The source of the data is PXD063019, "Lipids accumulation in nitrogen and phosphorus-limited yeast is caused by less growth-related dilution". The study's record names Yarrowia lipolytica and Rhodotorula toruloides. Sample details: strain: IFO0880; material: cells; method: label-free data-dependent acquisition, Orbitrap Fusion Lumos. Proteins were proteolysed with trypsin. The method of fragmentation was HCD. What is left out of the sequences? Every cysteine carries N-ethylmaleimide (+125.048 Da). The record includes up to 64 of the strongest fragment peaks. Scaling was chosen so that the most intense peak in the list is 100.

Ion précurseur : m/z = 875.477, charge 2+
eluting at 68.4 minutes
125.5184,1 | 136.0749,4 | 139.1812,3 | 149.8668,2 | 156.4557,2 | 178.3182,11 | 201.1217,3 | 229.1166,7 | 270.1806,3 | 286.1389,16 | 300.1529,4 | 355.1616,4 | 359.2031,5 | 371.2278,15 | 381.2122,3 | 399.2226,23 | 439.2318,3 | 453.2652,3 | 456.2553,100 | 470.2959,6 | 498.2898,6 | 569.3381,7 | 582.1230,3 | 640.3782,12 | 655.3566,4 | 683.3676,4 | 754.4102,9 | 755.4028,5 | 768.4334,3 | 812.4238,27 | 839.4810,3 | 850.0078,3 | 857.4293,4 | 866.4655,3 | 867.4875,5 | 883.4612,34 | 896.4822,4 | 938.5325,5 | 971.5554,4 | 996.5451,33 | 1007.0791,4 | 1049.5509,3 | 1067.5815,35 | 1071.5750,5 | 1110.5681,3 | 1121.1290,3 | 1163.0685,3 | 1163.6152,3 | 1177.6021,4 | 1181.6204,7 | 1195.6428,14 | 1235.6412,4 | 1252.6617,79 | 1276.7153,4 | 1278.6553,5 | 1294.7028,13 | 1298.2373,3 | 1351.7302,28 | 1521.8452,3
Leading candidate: VEGLVGQALAGDALPPSR (0.99)
PTMs: none | Formula: C76H128N22O25 | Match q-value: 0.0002 | Source protein: Putative ribosomal protein (FGENESH: predicted gene_10.2, A0A0K3CI39) | Protein positions: 680-697 | Taxon: Rhodotorula toruloides | Observed mass: 1748.939 Da | Residues the ladder does not order: V1-E2, P16-R18
Ion assignments: a2 = 201.1217; b2 = 229.1166; internal GLV = 270.1806; b3 = 286.1389; internal EGL = 300.1529; y3 = 359.2031; a4 = 371.2278; b4-H2O = 381.2122; b4 = 399.2226; y4-NH3 = 439.2318; y4 = 456.2553; a5 = 470.2959; b5 = 498.2898; y5 = 569.3381; y6 = 640.3782; b7 = 683.3676; b8 = 754.4102; y7 = 755.4028; y8 = 812.4238; precursor-H2O²⁺ = 866.4655; b9 = 867.4875; y9 = 883.4612; b10 = 938.5325; y10 = 996.5451; y11 = 1067.5815; b12 = 1110.5681; b13-H2O = 1163.6152; b13 = 1181.6204; y12 = 1195.6428; y13-NH3 = 1235.6412; y13 = 1252.6617; b14 = 1294.7028; y14 = 1351.7302; y16 = 1521.8452